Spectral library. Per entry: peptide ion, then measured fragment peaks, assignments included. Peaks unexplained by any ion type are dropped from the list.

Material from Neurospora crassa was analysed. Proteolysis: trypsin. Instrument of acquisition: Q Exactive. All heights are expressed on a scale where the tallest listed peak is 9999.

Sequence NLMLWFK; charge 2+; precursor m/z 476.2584
200.140: 9999 = a2
120.081: 8205 = immonium F
159.092: 6167 = immonium W
294.182: 6051 = y2
129.103: 4443 = y1-H2O
147.113: 3961 = y1
593.344: 3146 = y4
480.262: 2794 = y3
130.087: 2413 = y1-NH3
724.383: 2046 = y5
104.054: 1849 = immonium M
217.137: 1632 = internal LM-CO
300.172: 1502 = internal LW
431.211: 1502 = internal MLW
228.135: 1363 = b2
245.132: 1341 = internal LM
306.161: 1228 = internal WF-CO
334.155: 621 = internal WF
359.176: 393 = b3
272.176: 355 = internal LW-CO
Probability correct: 0.99

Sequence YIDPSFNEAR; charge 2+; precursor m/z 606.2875
136.076: 9999 = immonium Y
820.396: 8915 = y7
249.160: 6865 = a2
723.345: 1645 = b6
935.422: 1501 = y8
175.120: 1399 = y1
246.157: 1277 = y2
636.311: 971 = y5
410.703: 795 = y7²⁺
277.156: 663 = b2
185.093: 653 = internal PS
489.243: 604 = b4
802.378: 592 = y7-H2O
803.368: 528 = y7-NH3
392.183: 370 = b3
120.082: 222 = immonium F
158.093: 203 = y1-NH3
229.119: 175 = internal ID
315.129: 145 = internal NEA
157.109: 137 = y1-H2O
918.393: 135 = y8-NH3
213.087: 134 = internal DP
375.199: 130 = y3
472.219: 127 = y4-NH3
244.093: 118 = internal NE
167.082: 118 = internal PS-H2O
112.087: 102 = immonium R-NH3
Probability correct: 0.99

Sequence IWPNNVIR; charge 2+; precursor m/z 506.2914
712.412: 9999 = y6
159.092: 2912 = immonium W
175.120: 2746 = y1
272.176: 2605 = a2
615.358: 2041 = y5
326.146: 1113 = internal PNN
425.215: 1001 = internal PNNV
501.315: 917 = y4
300.170: 674 = b2
695.379: 600 = y6-NH3
356.710: 586 = y6²⁺
397.219: 527 = b3
484.288: 247 = y4-NH3
288.204: 238 = y2
271.177: 217 = y2-NH3
598.331: 188 = y5-NH3
112.087: 187 = immonium R-NH3
158.094: 180 = y1-NH3
Probability correct: 0.99

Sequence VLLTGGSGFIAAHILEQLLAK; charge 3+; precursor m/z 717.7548
185.166: 9999 = a2
213.160: 7939 = b2
218.151: 2337 = y2
129.103: 1811 = y1-H2O
147.113: 1604 = y1
110.072: 1505 = immonium H
814.509: 1384 = y7
215.140: 1293 = internal LT
1206.723: 1280 = y11
1064.651: 1203 = y9
331.235: 1162 = y3
120.081: 1117 = immonium F
187.145: 1103 = internal LT-CO
199.181: 1090 = internal LL-CO
927.590: 1059 = y8
201.124: 926 = y2-NH3
130.087: 893 = y1-NH3
1135.692: 860 = y10
227.176: 713 = internal LL
913.513: 710 = y18²⁺
701.427: 593 = y6
326.244: 567 = b3
572.379: 518 = y5
393.226: 505 = internal IAAH
200.140: 495 = y2-H2O
1319.803: 493 = y12
862.988: 487 = y17²⁺
371.193: 461 = internal LEQ
444.320: 431 = y4
197.130: 414 = internal LT-H2O
101.072: 398 = immonium Q
159.077: 385 = internal TG
532.828: 363 = y9²⁺
280.142: 359 = internal AAH
484.277: 351 = internal ILEQ
Probability correct: 0.99